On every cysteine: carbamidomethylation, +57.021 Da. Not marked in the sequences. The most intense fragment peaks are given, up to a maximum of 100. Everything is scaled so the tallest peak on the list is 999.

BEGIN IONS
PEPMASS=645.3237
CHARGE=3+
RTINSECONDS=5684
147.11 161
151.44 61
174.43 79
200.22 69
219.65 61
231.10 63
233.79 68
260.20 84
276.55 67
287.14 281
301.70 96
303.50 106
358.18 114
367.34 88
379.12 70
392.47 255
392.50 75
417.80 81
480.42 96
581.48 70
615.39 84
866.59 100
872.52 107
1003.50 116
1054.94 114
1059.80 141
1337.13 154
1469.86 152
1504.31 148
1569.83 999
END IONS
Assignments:
mz,ion
260.20,y2 +LK
615.39,y5 +QQV
872.52,y8 +SAV
287.14,b2 +(+42.01)-ML
358.18,b3 +A
Candidates: {"(+42.01)-MLATEMDLDSAVQQVLK": "good"}
Modified residues: acetylation on the N-terminus
Chemical formula: C82H140N20O29S2
Theoretical neutral mass: 1932.9537 Da
Matched intensity: 16%
Protein: 40S ribosomal protein S12 (G4VAJ9)
Residues: 1-17
Protein's organism: Schistosoma mansoni

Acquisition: The material is from Schistosoma mansoni. Conditions of this sample: material: esophageal fragment; time: adult, 45 days after mouse infection. The peptides result from digestion with trypsin.